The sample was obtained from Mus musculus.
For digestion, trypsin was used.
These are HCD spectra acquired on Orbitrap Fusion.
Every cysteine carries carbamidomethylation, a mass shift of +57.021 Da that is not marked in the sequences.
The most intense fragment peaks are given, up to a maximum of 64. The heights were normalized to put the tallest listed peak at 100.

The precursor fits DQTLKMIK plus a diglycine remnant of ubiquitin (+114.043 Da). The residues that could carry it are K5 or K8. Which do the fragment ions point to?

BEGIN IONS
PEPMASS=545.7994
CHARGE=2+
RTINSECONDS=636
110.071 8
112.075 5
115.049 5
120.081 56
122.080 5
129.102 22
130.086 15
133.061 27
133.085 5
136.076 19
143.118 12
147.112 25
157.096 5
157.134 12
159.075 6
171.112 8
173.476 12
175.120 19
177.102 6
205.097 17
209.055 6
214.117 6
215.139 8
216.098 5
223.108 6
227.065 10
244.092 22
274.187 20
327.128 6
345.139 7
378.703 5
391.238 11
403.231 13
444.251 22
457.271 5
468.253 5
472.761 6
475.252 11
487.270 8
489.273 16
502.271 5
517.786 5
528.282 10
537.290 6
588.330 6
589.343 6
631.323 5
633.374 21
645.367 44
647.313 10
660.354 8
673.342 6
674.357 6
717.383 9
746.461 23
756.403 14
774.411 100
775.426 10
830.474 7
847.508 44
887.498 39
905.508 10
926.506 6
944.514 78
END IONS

site: K5 | peptide: DQTLK(+114.04)MIK. Fits K5, not K8: y1 at 147.112 and y3 at 391.238.

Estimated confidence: 0.99
Fragment assignments: [(847.508, "y6"), (147.112, "y1"), (746.461, "y5"), (129.102, "y1-H2O"), (244.092, "b2"), (633.374, "y4"), (130.086, "y1-NH3"), (391.238, "y3"), (227.065, "b2-NH3"), (487.270, "internal LK(+114.04)M"), (345.139, "b3"), (830.474, "y6-NH3"), (537.290, "precursor-NH3^2+"), (327.128, "b3-H2O"), (216.098, "a2")]